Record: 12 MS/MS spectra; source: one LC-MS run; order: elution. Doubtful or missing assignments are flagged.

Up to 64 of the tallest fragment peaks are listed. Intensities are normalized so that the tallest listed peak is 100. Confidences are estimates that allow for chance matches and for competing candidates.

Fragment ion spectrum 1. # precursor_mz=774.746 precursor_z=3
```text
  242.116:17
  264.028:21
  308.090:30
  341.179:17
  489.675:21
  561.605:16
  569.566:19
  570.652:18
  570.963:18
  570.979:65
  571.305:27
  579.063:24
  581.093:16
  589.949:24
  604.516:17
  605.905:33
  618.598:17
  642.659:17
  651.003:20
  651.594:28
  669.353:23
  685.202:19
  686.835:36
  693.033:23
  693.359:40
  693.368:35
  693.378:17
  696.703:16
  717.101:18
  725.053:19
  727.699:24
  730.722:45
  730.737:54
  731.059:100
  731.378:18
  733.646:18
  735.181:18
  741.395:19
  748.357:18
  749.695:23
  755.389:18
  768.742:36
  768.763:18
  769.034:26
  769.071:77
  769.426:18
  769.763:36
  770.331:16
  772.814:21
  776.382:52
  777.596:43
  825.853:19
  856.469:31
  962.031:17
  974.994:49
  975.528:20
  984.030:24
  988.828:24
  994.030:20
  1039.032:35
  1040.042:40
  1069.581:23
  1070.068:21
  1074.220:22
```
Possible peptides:
1) SPGVLTAARERKHEEGTEKLN | high, 90%
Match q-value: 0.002 | From protein: Protein EVI2A (Evi2a, P20934)
Explained peaks: 769.071: prec-NH3 3+, 974.994: b18 2+, 768.742: prec-H2O 3+, 1039.032: b19 2+, 1069.581: y19 2+, 341.179: b4, 693.378: b13-H2O 2+, 242.116: b3

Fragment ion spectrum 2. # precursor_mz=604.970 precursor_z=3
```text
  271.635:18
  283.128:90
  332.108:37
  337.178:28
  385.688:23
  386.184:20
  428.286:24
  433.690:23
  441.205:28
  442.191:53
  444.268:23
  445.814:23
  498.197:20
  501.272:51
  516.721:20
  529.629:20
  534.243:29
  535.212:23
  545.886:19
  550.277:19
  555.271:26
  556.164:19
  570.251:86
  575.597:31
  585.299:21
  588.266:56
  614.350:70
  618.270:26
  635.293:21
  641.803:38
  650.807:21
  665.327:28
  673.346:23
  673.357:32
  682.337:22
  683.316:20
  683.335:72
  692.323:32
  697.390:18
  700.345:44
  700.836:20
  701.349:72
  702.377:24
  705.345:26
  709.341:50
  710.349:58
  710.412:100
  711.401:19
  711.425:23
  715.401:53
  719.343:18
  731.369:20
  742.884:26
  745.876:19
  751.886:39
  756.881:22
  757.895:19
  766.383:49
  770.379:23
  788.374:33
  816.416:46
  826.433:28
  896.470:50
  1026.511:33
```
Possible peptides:
1) ESKDQLSEDASKVITY | very high, 99%
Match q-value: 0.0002 | From protein: Secretogranin-2 (Scg2, Q03517)
Explained peaks: 710.412: y6, 283.128: y2, 570.251: b5-H2O, 701.349: b6, 683.335: b6-H2O, 588.266: b5, 442.191: b4-H2O, 709.341: b13 2+, 896.470: y8, 816.416: b15 2+, 700.345: b13-H2O 2+, 332.108: int. SED, 788.374: b7, 428.286: int. SKVI, 385.688: b7-H2O 2+, 673.346: a6, 770.379: b7-H2O, 756.881: b14-H2O 2+, 650.807: b12-H2O 2+, 386.184: b7-NH3 2+, 516.721: b9 2+, 700.836: b13-NH3 2+

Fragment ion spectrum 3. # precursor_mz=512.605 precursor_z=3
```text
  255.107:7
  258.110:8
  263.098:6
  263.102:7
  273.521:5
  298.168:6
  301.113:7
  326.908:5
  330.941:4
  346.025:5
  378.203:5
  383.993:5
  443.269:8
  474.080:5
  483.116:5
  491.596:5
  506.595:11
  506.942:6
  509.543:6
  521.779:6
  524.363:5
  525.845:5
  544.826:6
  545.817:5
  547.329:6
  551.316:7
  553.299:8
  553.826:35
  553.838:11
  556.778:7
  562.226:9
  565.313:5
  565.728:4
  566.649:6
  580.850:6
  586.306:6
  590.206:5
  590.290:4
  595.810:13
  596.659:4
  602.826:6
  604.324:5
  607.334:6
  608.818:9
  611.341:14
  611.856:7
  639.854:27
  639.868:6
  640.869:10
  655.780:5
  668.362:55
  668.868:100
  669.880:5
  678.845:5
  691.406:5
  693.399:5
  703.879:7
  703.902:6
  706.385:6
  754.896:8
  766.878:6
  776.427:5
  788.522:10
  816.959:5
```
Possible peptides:
1) [Acetyl]-SAGGDFGNPLRKFK | high, 90%
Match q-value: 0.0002
Explained peaks: 668.362: y12 2+, 553.826: y9 2+, 639.854: y11 2+, 611.341: y10 2+, 506.595: prec-H2O 3+, 788.522: y6, 258.110: b3, 443.269: y7-NH3 2+, 301.113: int. AGGD, 703.879: y13 2+, 602.826: y10-NH3 2+

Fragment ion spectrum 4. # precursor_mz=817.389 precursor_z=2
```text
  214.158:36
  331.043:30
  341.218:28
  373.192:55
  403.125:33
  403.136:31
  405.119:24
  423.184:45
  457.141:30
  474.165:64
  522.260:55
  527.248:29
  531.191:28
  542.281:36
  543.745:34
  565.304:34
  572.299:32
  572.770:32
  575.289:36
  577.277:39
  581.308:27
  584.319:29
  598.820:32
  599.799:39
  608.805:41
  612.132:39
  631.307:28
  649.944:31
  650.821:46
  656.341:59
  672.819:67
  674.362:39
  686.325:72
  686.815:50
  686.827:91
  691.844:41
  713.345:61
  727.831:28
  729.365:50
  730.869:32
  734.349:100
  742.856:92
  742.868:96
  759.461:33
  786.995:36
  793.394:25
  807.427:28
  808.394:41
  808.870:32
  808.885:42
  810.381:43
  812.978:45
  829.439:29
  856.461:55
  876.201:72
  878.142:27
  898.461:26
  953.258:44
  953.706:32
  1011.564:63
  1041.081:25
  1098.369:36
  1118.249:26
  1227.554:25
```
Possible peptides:
1) [Acetyl]-MDNAGKEREAVQLM | high, 90%
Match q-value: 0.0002 | From protein: Beta-soluble NSF attachment protein (Napb, P28663)
Explained peaks: 734.349: b13-NH3 2+, 742.856: b13 2+, 686.827: b12 2+ iso1, 686.325: b12 2+, 474.165: b4, 373.192: y3-H2O, 808.394: prec-H2O 2+, 403.125: b3, 572.299: y10-NH3 2+, 730.869: y13 2+, 808.870: prec-NH3 2+, 457.141: b4-NH3, 829.439: y7-NH3, 341.218: int. VQL, 531.191: b5

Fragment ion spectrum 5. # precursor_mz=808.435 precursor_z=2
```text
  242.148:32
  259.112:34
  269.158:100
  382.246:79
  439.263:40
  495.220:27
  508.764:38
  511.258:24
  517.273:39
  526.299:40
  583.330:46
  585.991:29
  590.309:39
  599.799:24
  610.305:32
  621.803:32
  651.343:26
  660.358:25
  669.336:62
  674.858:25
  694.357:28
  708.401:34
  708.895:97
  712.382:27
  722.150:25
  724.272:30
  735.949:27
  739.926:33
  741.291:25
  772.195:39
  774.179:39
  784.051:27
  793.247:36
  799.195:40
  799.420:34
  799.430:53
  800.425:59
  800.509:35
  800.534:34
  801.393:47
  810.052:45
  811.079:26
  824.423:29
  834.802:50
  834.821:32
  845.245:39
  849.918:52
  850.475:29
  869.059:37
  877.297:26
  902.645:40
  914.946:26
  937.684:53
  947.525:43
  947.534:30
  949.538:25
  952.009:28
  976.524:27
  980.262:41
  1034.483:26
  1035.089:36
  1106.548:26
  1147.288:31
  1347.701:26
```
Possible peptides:
1) [Acetyl]-ASPSRQPPLGGSGLLH | very high, 99%
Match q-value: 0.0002 | From protein: LysM and putative peptidoglycan-binding domain-containing protein 1 (Lysmd1, Q9D0E3)
Explained peaks: 269.158: y2, 382.246: y3, 669.336: b6, 799.430: prec-H2O 2+, 583.330: y6, 439.263: y4, 526.299: y5, 517.273: b10 2+, 508.764: b10-NH3 2+, 708.401: y14 2+, 947.534: y10, 850.475: y9, 976.524: b9, 651.343: y13-NH3 2+, 1347.701: b14

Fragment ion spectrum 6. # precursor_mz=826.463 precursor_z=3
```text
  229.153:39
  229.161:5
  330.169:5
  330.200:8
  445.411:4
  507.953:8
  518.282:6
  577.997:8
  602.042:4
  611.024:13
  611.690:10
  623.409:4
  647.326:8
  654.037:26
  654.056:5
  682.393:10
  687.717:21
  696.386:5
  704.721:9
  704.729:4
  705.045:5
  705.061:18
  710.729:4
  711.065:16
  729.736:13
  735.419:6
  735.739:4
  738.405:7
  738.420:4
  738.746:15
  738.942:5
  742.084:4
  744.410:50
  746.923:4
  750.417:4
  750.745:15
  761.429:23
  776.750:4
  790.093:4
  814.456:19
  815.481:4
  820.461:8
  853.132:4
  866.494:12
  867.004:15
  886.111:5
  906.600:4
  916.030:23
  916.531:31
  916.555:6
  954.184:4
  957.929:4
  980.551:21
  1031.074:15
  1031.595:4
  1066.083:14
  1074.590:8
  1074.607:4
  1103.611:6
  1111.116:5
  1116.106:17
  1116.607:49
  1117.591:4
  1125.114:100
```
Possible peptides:
1) ARPVKEPRSLSAASAPLVETSTPL | high, 90%
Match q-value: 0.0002 | From protein: ProSAAS (Pcsk1n, Q9QXV0)
Explained peaks: 1125.114: b22 2+, 1116.607: b22-NH3 2+, 229.153: y2, 916.531: b18 2+ iso1, 761.429: b15 2+, 916.030: b18 2+, 980.551: b19 2+, 1116.106: b22-H2O 2+, 750.745: y22 3+, 1031.074: b20 2+, 1066.083: b21-NH3 2+, 866.494: b17 2+, 682.393: b13 2+, 647.326: y6, 330.200: y3, 1074.590: b21 2+, 820.461: prec-H2O 3+, 518.282: y5, 916.555: b8-H2O

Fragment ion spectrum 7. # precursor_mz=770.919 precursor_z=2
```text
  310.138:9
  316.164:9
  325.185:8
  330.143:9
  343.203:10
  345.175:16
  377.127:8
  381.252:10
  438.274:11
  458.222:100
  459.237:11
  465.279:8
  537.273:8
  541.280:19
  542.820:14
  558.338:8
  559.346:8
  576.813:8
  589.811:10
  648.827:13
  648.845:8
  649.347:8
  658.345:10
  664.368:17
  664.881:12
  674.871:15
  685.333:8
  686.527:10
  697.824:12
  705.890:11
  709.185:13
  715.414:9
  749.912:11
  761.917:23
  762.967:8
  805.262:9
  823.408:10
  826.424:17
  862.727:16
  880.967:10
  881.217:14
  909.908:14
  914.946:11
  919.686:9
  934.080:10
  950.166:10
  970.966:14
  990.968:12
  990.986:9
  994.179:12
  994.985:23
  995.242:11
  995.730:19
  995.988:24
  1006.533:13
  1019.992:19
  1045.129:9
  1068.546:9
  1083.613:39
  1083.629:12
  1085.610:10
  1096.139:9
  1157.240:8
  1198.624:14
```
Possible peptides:
1) [Acetyl]-ATKDPTAVERANLL | high, 90%
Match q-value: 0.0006 | From protein: RUN and FYVE domain-containing protein 2 (Rufy2, Q8R4C2)
Explained peaks: 458.222: b4, 1083.613: y10, 761.917: prec-H2O 2+, 826.424: b8, 345.175: int. TKD, 1198.624: y11, 648.827: b12 2+, 705.890: y13-NH3 2+, 343.203: b3, 715.414: y6, 325.185: b3-H2O, 537.273: b5-H2O

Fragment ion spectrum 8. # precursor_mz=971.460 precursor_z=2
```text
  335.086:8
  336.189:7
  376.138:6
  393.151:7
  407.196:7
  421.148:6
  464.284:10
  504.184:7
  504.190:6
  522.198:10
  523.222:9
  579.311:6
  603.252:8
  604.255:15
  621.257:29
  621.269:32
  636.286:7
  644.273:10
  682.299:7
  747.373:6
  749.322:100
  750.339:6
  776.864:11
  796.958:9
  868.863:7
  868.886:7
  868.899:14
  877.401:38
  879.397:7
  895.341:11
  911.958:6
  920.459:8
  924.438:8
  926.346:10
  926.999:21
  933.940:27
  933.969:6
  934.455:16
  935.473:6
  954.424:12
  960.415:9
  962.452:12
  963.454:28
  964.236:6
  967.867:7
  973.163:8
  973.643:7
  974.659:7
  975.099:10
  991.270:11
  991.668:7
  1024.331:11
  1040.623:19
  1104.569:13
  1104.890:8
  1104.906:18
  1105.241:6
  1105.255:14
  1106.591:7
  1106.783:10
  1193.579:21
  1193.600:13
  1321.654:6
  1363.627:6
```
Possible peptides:
1) [Gln->pyro-Glu]-QGHDTVQPNFQQDKFLG | very high, 99%
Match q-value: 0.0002 | From protein: Prostaglandin-H2 D-isomerase (Ptgds, O09114)
Explained peaks: 749.322: b7, 877.401: b15 2+, 621.257: b6, 933.940: b16 2+, 1193.600: y10, 962.452: prec-H2O 2+, 464.284: y4, 522.198: b5, 960.415: b9, 603.252: b6-H2O, 393.151: a4, 336.189: y3, 504.184: b5-H2O, 682.299: b12 2+, 868.886: b15-NH3 2+, 421.148: b4, 1321.654: y11, 1363.627: b12, 579.311: y5

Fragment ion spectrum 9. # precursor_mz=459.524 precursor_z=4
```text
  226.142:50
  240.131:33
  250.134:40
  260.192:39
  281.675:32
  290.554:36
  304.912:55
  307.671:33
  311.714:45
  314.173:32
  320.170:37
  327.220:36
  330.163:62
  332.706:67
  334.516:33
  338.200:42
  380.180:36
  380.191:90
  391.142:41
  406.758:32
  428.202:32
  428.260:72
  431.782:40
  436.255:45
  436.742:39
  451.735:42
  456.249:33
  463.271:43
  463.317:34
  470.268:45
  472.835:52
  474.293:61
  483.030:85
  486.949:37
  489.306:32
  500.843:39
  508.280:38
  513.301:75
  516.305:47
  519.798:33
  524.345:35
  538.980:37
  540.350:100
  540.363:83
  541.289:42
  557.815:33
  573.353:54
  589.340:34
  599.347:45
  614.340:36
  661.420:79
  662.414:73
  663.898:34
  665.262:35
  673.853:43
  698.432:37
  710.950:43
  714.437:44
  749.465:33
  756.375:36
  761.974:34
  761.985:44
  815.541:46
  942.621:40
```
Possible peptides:
1) [Acetyl]-AAETVELHKLKLAELK | low, 55%
Explained peaks: 540.350: y9 2+, 661.420: y11 2+, 474.293: y12 3+, 573.353: y5, 710.950: y12 2+, 942.621: y8, 260.192: y2, 756.375: b7

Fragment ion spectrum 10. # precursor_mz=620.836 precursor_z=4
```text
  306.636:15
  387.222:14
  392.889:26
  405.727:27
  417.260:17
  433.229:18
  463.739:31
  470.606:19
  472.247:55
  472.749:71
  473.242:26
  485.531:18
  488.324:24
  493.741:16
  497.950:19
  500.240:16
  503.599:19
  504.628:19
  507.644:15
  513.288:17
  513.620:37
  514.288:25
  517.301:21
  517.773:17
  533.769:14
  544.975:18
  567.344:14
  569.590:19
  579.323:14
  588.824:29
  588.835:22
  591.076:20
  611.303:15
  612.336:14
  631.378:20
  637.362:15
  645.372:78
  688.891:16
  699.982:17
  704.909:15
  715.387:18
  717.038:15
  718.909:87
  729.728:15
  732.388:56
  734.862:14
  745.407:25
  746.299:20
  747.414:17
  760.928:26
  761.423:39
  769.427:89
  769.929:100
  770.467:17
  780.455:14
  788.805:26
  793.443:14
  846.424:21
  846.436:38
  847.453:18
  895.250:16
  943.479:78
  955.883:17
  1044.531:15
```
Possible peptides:
1) [Acetyl]-TAIKHALQRDIFTPNDERLLS | high, 90%
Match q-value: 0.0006 | From protein: Exocyst complex component 1 (Exoc1, Q8R3S6)
Explained peaks: 769.929: b13 2+ iso1, 769.427: b13 2+, 718.909: b12 2+, 645.372: b11 2+, 943.479: y8, 732.388: y6, 472.247: y8 2+, 761.423: b13-NH3 2+ iso1, 846.436: y7, 463.739: y8-NH3 2+, 588.824: b10 2+, 760.928: b13-NH3 2+, 392.889: b10 3+, 488.324: y4, 513.288: b13 3+, 1044.531: y9, 717.038: b18 3+

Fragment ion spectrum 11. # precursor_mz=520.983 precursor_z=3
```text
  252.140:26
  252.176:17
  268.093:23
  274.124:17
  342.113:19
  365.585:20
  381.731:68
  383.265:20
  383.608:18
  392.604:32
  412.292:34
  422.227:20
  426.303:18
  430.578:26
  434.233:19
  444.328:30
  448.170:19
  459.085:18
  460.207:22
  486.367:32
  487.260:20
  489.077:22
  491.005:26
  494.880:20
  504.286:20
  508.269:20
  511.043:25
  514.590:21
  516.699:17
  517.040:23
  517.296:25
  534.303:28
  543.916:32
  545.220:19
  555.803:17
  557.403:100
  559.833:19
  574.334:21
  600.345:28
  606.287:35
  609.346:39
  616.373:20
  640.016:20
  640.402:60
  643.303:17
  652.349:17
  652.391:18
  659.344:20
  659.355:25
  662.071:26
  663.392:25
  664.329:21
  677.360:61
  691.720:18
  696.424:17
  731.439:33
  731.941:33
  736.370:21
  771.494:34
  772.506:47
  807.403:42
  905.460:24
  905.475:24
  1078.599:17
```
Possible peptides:
1) VAAKYGSLDVAKLLL | high, 90%
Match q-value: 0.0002 | From protein: Ankyrin-2 (Ank2, Q8C8R3)
Explained peaks: 557.403: y5, 677.360: b7, 771.494: y7, 731.941: y14 2+ iso1, 731.439: y14 2+, 486.367: y4, 659.355: b7-H2O, 905.475: b9

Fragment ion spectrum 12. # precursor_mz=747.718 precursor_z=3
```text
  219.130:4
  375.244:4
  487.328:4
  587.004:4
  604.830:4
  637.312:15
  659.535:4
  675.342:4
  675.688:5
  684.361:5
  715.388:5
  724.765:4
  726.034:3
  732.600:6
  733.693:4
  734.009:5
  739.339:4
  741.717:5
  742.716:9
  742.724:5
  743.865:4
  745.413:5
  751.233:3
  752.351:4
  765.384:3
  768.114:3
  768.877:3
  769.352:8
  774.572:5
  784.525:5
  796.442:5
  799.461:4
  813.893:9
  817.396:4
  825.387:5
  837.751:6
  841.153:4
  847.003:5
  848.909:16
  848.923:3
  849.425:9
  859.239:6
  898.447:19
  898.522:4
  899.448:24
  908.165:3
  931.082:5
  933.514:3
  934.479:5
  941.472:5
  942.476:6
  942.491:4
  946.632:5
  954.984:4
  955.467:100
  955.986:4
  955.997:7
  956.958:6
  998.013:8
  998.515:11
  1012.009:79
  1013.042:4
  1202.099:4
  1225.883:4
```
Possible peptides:
1) IFLLGHDIDFGHMEAVNLLS | high, 90%
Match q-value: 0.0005
Explained peaks: 955.467: b17 2+, 1012.009: b18 2+, 898.447: b16 2+, 848.909: b15 2+, 745.413: y7, 741.717: prec-H2O 3+, 796.442: b7, 487.328: b4, 219.130: y2

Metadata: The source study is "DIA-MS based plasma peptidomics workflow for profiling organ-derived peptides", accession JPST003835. The sample derives from Mus musculus. Sample conditions: material: cerebellum; extract: endogenous peptide extract. Protease digestion: not performed. MS/MS acquired on timsTOF HT.